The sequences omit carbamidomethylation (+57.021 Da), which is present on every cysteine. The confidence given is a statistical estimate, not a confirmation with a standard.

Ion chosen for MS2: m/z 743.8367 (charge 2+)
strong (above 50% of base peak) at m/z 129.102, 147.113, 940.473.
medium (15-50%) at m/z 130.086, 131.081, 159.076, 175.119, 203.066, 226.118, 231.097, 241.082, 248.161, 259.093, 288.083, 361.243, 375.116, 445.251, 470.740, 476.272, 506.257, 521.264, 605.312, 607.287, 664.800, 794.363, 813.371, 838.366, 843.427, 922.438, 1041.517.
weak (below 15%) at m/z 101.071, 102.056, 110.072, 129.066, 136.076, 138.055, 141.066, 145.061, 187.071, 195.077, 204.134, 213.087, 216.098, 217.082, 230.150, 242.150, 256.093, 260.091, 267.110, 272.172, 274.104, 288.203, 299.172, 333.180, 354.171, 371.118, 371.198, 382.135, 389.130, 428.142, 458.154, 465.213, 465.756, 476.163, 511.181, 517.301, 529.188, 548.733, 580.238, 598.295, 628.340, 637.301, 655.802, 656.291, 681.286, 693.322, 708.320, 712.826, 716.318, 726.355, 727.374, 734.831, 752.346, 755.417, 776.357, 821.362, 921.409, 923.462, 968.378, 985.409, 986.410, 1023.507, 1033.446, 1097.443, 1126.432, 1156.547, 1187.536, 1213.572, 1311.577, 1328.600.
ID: ASN[+0.9840]GDTPTHEDLTK (confident, 99%)
Molecular formula: C60H95N17O27; Calculated monoisotopic mass: 1485.6583 Da; Precursor mass error: +0.3 ppm; Explained intensity: 57%; From protein: Protein 4.1 (EPB41, P11171); Order not fixed by the main ion series: T8-H9
Labelled peaks:
- 147.11: y1
- 248.16: y2
- 361.24: y3
- 476.27: y4
- 605.31: y5
- 843.43: y7
- 940.47: y8
- 470.74: y8(2+)
- 1041.52: y9
- 521.26: y9(2+)
- 1156.55: y10
- 1213.57: y11
- 607.29: y11(2+)
- 1328.60: y12
- 664.80: y12(2+)
- 708.32: y13(2+)
- 159.08: b2
- 274.10: b3
- 1126.43: b11
- 129.10: y1-18
- 130.09: y1-17
- 230.15: y2-18
- 1023.51: y9-18
- 1311.58: y12-17
- 655.80: y12-18(2+)
- 656.29: y12-17(2+)
- 141.07: b2-18
- 256.09: b3-18
- 428.14: b5-18
- 529.19: b6-18
- 131.08: a2
- 734.83: precursor-18(2+)
- 203.07: internal SN[+0.9840]
- 217.08: internal DT
- 267.11: internal HE
- 288.08: internal N[+0.9840]GD
- 375.12: internal SN[+0.9840]GD
- 382.14: internal HED
- 389.13: internal N[+0.9840]GDT
- 465.21: internal PTHE
- 580.24: internal PTHED
- 693.32: internal PTHEDL
- 102.06: immonium E
- 110.07: immonium H

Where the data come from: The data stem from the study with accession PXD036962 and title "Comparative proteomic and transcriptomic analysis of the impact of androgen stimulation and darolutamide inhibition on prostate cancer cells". Species: Homo sapiens. Sample conditions: strain: VCaP; material: prostate cancer cell line. Protease for the digest: trypsin. The fragmentation method was HCD, and the measurements were made on Q Exactive Plus.